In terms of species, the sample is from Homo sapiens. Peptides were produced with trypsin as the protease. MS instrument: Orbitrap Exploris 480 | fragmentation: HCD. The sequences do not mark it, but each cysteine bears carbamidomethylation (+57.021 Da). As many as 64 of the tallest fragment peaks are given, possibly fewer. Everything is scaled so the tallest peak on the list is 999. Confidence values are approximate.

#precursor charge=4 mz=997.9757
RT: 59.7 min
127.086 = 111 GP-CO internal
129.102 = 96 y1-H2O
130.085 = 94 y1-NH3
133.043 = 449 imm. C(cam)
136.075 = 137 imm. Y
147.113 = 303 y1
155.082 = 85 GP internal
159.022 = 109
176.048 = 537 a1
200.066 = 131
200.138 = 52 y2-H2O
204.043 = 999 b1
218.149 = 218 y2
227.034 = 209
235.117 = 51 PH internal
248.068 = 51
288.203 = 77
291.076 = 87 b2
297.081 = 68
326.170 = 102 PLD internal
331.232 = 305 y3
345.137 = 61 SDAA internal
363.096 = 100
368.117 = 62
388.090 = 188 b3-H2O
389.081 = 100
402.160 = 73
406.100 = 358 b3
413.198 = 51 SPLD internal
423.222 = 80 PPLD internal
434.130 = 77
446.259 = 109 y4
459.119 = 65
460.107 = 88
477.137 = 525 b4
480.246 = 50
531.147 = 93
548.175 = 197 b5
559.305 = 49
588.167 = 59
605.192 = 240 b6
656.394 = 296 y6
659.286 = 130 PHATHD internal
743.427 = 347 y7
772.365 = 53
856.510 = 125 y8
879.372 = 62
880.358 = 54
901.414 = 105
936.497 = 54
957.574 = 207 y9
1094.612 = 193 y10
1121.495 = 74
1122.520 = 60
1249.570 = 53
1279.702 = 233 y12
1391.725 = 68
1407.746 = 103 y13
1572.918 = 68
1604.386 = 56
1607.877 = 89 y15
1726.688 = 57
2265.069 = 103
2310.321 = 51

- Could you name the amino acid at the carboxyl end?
  Lysine, symbol K.

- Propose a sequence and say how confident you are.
  (carb)-CSDAAGYPHATHDLEGPPLDAYSIQGQHTISPLDLAK
Assignment confidence: 0.90
Next best: -

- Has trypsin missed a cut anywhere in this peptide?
  The peptide contains none.

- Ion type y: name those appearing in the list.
  y1, y2, y3, y4, y6, y7, y8, y9, y10, y12, y13 and y15.

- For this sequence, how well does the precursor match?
  Calc. m/z 997.9747, error +1.0 ppm.

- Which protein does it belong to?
  Poly(rC)-binding protein 1 (PCBP1, Q15365), residues 201 to 237.